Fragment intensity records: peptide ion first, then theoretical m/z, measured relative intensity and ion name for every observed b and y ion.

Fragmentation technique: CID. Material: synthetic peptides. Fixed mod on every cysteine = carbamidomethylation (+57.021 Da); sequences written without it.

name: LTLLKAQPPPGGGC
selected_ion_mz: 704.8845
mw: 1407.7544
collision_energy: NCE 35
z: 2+
mzs: [215.139, 236.070, 293.091, 328.223, 350.113, 384.753, 433.279, 441.307, 447.166, 484.735, 530.332, 541.277, 544.218, 569.402, 587.353, 597.819, 615.864, 640.439, 641.271, 648.342, 768.498, 769.330, 840.367, 865.551, 962.603, 968.462, 1059.656, 1081.546, 1116.678, 1173.699, 1194.630, 1230.720, 1295.678]
intensities: [1, 1, 1, 2, 1, 1, 1, 5, 4, 1, 1, 2, 14, 2, 1, 9, 2, 5, 100, 1, 82, 35, 4, 11, 3, 11, 1, 2, 1, 1, 1, 1, 1]
label: ["b2", "y2", "y3", "b3", "y4", "b7^2", "b8^2", "b4", "y5", "y10^2", "b10^2", "y11^2", "y6", "b5", "b12^2", "y12^2", "b13^2", "b6", "y7", "y13^2", "b7", "y8", "y9", "b8", "b9", "y10", "b10", "y11", "b11", "b12", "y12", "b13", "y13"]

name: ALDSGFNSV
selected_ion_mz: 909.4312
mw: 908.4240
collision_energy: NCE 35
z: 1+
mzs: [300.155, 319.161, 387.187, 444.209, 466.230, 523.251, 591.277, 610.283, 705.320, 725.310, 792.352, 838.394]
intensities: [2, 3, 3, 6, 6, 7, 58, 27, 62, 28, 100, 4]
label: ["b3", "y3", "b4", "b5", "y4", "y5", "b6", "y6", "b7", "y7", "b8", "y8"]

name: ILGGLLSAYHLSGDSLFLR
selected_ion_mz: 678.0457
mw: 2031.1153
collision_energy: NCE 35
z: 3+
mzs: [227.175, 284.197, 288.203, 341.218, 404.222, 435.271, 447.738, 454.302, 504.280, 513.293, 548.355, 567.386, 569.835, 572.809, 613.351, 635.388, 654.341, 654.419, 689.859, 699.375, 725.456, 733.375, 742.891, 750.414, 789.917, 799.433, 807.436, 846.459, 872.967, 874.970, 888.519, 894.468, 903.481, 929.509, 960.023, 1007.552, 1025.578, 1138.662, 1144.611, 1282.715, 1307.674, 1378.711, 1465.743, 1744.927]
intensities: [4, 1, 1, 2, 1, 1, 1, 3, 1, 1, 1, 3, 1, 2, 1, 1, 3, 3, 3, 1, 1, 12, 1, 1, 19, 1, 2, 3, 1, 4, 1, 3, 100, 1, 9, 1, 1, 1, 1, 1, 1, 1, 1, 1]
label: ["b2", "b3", "y2", "b4", "y7^2", "y3", "y8^2", "b5", "y9^2", "b10^2", "y4", "b6", "b11^2", "y10^2", "b12^2", "y5", "y11^2", "b7", "y12^2", "b14^2", "b8", "y13^2", "b15^2", "y6", "y14^2", "b16^2", "y7", "y15^2", "b17^2", "y16^2", "b9", "y8", "y17^2", "b18^2", "y18^2", "y9", "b10", "b11", "y10", "b13", "y11", "y12", "y13", "b17"]

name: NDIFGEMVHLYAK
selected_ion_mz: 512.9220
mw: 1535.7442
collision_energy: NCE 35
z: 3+
mzs: [147.113, 218.150, 230.077, 247.652, 316.182, 343.161, 365.716, 381.213, 431.236, 490.230, 494.297, 495.758, 522.234, 524.268, 578.776, 597.802, 631.356, 654.344, 660.308, 676.294, 695.827, 711.858, 730.425, 807.334, 861.465, 1047.529, 1156.546]
intensities: [1, 1, 14, 1, 1, 32, 1, 3, 3, 6, 9, 8, 1, 26, 1, 91, 1, 100, 1, 1, 1, 15, 1, 1, 1, 1, 1]
label: ["y1", "y2", "b2", "y4^2", "y5^2", "b3", "y6^2", "y3", "y7^2", "b4", "y4", "y8^2", "b9^2", "y9^2", "b10^2", "y10^2", "y5", "y11^2", "b11^2", "b6", "b12^2", "y12^2", "y6", "b7", "y7", "y9", "b10"]

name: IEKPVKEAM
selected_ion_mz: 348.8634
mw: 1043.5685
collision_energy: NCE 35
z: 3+
mzs: [150.058, 186.118, 221.095, 239.620, 243.134, 284.179, 289.154, 337.681, 371.229, 401.728, 412.747, 448.266, 466.250, 468.282, 478.233, 567.350, 577.301, 674.354, 695.445]
intensities: [9, 1, 1, 1, 9, 1, 1, 6, 1, 25, 1, 14, 100, 1, 5, 1, 1, 21, 1]
label: ["y1", "b3^2", "y2", "y4^2", "b2", "b5^2", "y5^2", "y6^2", "b3", "y7^2", "b7^2", "b8^2", "y8^2", "b4", "y4", "b5", "y5", "y6", "b6"]